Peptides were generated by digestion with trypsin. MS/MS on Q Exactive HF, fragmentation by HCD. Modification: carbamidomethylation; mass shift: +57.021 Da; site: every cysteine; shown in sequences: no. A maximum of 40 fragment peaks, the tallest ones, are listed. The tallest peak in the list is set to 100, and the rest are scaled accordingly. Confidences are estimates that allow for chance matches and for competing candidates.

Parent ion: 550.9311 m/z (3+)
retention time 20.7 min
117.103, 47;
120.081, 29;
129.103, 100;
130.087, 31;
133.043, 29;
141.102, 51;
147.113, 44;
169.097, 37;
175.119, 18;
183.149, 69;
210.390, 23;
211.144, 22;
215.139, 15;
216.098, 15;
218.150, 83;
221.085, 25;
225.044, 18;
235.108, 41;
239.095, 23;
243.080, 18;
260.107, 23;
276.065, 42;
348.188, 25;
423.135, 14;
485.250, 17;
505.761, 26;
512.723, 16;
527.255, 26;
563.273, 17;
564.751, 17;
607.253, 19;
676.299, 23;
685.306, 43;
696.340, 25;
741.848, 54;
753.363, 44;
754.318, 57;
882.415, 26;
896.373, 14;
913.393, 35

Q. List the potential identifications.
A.
* APIEDDKKFCNDAK	confident

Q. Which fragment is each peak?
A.
y1-H2O 129.10
y2 218.15
internal-PI-CO 183.15
y6 754.32
y12++ 741.85
a2 141.10
y1 147.11
y11++ 685.31
b2 169.10
y1-NH3 130.09
Imm-F 120.08
Imm-C(cam) 133.04
y13+++ 527.26
y7 882.42
y8++ 505.76
y11-H2O++ 676.30
internal-PI 211.14
y5 607.25
y9++ 563.27